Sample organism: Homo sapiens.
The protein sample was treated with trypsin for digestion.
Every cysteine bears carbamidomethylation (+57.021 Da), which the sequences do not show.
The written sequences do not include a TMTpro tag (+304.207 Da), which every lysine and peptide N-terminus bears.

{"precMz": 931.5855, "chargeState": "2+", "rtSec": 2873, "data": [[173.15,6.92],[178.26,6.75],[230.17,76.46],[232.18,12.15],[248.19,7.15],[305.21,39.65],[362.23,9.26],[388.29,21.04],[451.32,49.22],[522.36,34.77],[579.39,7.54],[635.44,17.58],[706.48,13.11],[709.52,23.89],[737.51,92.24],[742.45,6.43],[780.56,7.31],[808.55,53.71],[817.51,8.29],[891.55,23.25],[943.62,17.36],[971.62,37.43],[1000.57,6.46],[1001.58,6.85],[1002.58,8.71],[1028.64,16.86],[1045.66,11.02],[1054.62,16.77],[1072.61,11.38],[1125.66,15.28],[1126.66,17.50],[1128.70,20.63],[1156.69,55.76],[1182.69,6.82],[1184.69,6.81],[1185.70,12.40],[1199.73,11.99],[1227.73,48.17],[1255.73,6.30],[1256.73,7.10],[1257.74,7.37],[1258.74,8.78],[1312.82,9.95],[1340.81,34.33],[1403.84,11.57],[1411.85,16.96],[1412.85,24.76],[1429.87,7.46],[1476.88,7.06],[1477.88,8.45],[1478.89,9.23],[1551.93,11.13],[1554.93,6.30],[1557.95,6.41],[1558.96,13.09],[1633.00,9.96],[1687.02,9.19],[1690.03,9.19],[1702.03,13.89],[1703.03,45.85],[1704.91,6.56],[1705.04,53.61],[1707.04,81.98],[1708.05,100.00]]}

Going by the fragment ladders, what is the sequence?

With m/z 931.5855 and charge 2+, the precursor has a neutral mass of 1861.156 Da.

y series, read from the C-terminus, starting from water plus a proton (19.018):
y1 451.32: +432.30 = K(+304.21)
y2 522.36: +71.04 = A
y3 635.44: +113.08 = L/I
y4 706.48: +71.04 = A
y6 891.55: +185.07 = a gap that may be A + N, or G + Q (this step gives no order)
y7 1054.62: +163.07 = Y
y8 1125.66: +71.04 = A
The whole peptide (MH+) lies 736.50 above the last y ion, matching K(+304.21) with the terminal +304.21

Take a proton (1.007) as the start and read the b series from the N-terminus:
b1 737.51: +736.50 = K(+304.21) with the terminal +304.21
b2 808.55: +71.04 = A
b3 971.62: +163.07 = Y
b4 1028.64: +57.02 = G
b5 1156.69: +128.05 = Q
b6 1227.73: +71.04 = A
b7 1340.81: +113.08 = L/I
b8 1411.85: +71.04 = A
The gap from the last b ion to the whole peptide (MH+, less water) is 432.30, which corresponds to K(+304.21)

The peptide comes out as KAYGQALAK, calculated mass 1861.161 Da. The masses do not tell L from I, so that choice is not read from the ladders.

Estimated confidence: high
Identified fragments: 451.32 y1; 522.36 y2; 635.44 y3; 706.48 y4; 891.55 y6; 1054.62 y7; 1125.66 y8; 737.51 b1; 808.55 b2; 971.62 b3; 1028.64 b4; 1156.69 b5; 1227.73 b6; 1340.81 b7; 1411.85 b8; 817.51 y5-NH3; 709.52 a1; 780.56 a2; 943.62 a3; 1128.70 a5; 1199.73 a6; 1312.82 a7; 305.21 intact tag; 1126.66 y8 isotope; 1412.85 b8 isotope